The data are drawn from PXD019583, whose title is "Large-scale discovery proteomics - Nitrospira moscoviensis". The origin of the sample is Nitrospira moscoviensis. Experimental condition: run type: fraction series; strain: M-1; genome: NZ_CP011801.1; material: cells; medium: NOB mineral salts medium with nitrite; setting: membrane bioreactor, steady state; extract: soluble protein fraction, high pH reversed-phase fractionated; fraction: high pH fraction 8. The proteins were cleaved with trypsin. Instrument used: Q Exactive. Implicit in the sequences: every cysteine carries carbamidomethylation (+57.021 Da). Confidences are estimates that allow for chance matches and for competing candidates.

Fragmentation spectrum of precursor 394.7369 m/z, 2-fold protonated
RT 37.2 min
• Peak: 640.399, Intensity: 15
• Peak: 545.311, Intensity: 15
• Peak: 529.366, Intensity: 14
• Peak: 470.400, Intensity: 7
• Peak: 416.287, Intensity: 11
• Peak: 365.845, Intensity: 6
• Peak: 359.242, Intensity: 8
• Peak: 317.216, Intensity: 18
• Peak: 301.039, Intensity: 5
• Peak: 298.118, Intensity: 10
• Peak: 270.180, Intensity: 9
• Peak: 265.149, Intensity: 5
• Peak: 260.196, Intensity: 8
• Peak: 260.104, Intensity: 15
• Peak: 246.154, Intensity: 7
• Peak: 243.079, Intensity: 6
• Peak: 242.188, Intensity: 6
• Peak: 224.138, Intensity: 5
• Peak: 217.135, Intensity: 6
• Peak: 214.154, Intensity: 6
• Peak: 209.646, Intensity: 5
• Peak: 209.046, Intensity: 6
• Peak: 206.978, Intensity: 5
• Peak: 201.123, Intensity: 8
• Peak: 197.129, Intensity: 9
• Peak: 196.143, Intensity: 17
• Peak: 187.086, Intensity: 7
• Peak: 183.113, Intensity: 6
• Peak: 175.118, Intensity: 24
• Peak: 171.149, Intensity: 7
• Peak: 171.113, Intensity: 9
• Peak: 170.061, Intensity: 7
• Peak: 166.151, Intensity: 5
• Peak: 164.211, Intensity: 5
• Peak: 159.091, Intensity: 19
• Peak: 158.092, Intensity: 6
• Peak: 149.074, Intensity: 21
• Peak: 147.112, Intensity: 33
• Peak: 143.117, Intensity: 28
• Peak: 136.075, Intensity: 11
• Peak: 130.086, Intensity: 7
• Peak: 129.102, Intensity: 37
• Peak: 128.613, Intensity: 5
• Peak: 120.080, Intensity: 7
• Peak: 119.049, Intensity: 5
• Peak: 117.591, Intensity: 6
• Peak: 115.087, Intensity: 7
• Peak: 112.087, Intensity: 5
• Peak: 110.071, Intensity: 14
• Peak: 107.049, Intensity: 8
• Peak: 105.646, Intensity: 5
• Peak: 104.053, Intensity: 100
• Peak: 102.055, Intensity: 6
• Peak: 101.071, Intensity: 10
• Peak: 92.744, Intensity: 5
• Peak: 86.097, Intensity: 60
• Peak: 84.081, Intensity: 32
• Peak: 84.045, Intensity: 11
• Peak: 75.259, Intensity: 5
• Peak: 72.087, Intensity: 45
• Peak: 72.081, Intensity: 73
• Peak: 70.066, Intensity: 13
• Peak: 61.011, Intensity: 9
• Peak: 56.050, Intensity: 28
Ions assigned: {"72.081": "immonium V", "84.045": "immonium Q-NH3", "84.081": "immonium K-NH3", "86.097": "immonium L/I", "101.071": "immonium Q", "104.053": "immonium M", "129.102": "y1-H2O+", "130.086": "y1-NH3+", "147.112": "y1+", "243.079": "b2-NH3+", "260.104": "b2+", "260.196": "y2+", "270.180": "int LVG", "317.216": "y3+", "416.287": "y4+", "529.366": "y5+", "640.399": "y6-NH3+"}
Candidate: MQLVGLK
Confidence in the match: firm
Modifications: none
Molecular formula: C35H65N9O9S
Monoisotopic mass: 787.4626 Da
Mass error: -4.2 ppm
Backbone bonds with an ion: 5 of 6
Protein's organism: Nitrospira moscoviensis
Measured neutral mass: 787.459 Da